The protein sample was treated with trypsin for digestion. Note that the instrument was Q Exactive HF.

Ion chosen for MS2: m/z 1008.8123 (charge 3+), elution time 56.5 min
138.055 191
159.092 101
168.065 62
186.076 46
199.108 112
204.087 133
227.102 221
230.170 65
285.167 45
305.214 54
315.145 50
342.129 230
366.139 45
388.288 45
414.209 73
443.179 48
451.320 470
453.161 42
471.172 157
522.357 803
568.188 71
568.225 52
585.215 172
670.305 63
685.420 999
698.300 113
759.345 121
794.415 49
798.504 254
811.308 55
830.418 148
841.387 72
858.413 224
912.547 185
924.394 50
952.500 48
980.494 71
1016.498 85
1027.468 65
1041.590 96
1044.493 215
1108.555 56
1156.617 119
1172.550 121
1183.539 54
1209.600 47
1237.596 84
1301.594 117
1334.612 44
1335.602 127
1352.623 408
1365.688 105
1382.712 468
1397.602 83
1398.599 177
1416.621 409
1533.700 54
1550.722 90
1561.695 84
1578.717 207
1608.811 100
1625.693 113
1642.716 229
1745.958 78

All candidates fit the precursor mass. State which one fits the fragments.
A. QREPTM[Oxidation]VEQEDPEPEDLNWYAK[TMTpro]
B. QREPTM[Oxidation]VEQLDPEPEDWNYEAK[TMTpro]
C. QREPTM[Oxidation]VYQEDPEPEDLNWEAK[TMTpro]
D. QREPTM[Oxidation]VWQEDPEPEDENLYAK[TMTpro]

Option D. Compare the matched b and y ions: 7 for A, 6 for B, 6 for C and 18 for D.

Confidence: very likely, 90%
Could also be: QREP[Oxidation]TMVWQEDPEPEDENLYAK[TMTpro] (long shot, 10%)
Assignments (top candidate):
- 451.320: y1 +K[TMTpro]
- 522.357: y2 +A
- 685.420: y3 +Y
- 798.504: y4 +L
- 912.547: y5 +N
- 1041.590: y6 +E
- 1156.617: y7 +D
- 1382.712: y9 +PE
- 1608.811: y11 +PE
- 285.167: b2 +QR
- 414.209: b3 +E
- 759.345: b6 +PTM[Oxidation]
- 858.413: b7 +V
- 1044.493: b8 +W
- 1172.550: b9 +Q
- 1301.594: b10 +E
- 1416.621: b11 +D
- 1642.716: b13 +PE
- 1365.688: y9-NH3
- 794.415: b7-CH4SO
- 841.387: b7-NH3
- 980.494: b8-CH4SO
- 1027.468: b8-NH3
- 1108.555: b9-CH4SO
- 1237.596: b10-CH4SO
- 1352.623: b11-CH4SO
- 1398.599: b11-H2O
- 1578.717: b13-CH4SO
- 1625.693: b13-NH3
- 830.418: a7
- 1016.498: a8
- 199.108: int. PT
- 227.102: int. EP
- 315.145: int. WQ
- 342.129: int. EDP
- 471.172: int. EDPE
- 568.225: int. PEPED
- 585.215: int. PEDEN
- 698.300: int. PEDENL
- 159.092: W immonium
- 305.214: tag ion